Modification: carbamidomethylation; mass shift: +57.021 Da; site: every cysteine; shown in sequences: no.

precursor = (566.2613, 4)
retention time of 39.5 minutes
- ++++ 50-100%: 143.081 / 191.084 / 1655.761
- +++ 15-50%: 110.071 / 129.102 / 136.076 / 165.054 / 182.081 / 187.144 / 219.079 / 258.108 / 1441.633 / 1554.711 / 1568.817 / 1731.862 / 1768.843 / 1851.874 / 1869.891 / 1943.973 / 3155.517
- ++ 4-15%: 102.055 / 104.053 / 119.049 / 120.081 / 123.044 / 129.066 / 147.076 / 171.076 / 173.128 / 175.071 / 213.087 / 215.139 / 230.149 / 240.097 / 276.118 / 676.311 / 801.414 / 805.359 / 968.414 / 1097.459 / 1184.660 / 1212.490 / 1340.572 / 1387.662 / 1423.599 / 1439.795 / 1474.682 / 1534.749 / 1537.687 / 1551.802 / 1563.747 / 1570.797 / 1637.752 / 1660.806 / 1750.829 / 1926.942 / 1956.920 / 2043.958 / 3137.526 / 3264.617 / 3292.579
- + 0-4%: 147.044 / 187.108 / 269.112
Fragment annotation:
m/z 182.081: y1 +Y
m/z 269.112: y2 +S
m/z 676.311: y5 +RHN
m/z 805.359: y6 +E
m/z 968.414: y7 +Y
m/z 1097.459: y8 +E
m/z 1212.490: y9 +D
m/z 1340.572: y10 +K
m/z 1441.633: y11 +T
m/z 1554.711: y12 +L
m/z 1655.761: y13 +T
m/z 1768.843: y14 +L
m/z 1869.891: y15 +T
m/z 1956.920: y16 +S
m/z 2043.958: y17 +S
m/z 219.079: b2 +SM
m/z 1537.687: y12-NH3
m/z 1637.752: y13-H2O
m/z 1750.829: y14-H2O
m/z 1851.874: y15-H2O
m/z 191.084: a2
m/z 147.076: internal SS-CO
m/z 175.071: internal SS
m/z 187.144: internal TL-CO
m/z 215.139: internal TL
m/z 230.149: internal TK
m/z 258.108: internal SST-H2O
m/z 276.118: internal SST
m/z 102.055: immonium E
m/z 104.053: immonium M
m/z 110.071: immonium H
m/z 136.076: immonium Y
Ranked matches:
- SMSSTLTLTKDEYERHNSY (confidence 99%)
Modified residues: none; Formula: C95H148N26O36S; Calculated monoisotopic mass: 2261.0270 Da; Intensity explained: 56%; Cleavages seen: 15 of 18; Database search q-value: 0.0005; Precursor neutral mass: 2261.016 Da; Stretches of unproven order: S1-M2, R15-N17

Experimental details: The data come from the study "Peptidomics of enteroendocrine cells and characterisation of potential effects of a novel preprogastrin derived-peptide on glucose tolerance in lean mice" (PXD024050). The sample was obtained from Mus musculus. FACS-sorted cells or tissue homogenised in 6 M guanidine HCl, 80% acetonitrile precipitation, HLB µElution SPE, reduction and alkylation; nano-flow LC-MS/MS on Q Exactive Plus, data-dependent acquisition, PEAKS identification. Digestion protocol: none (no protease).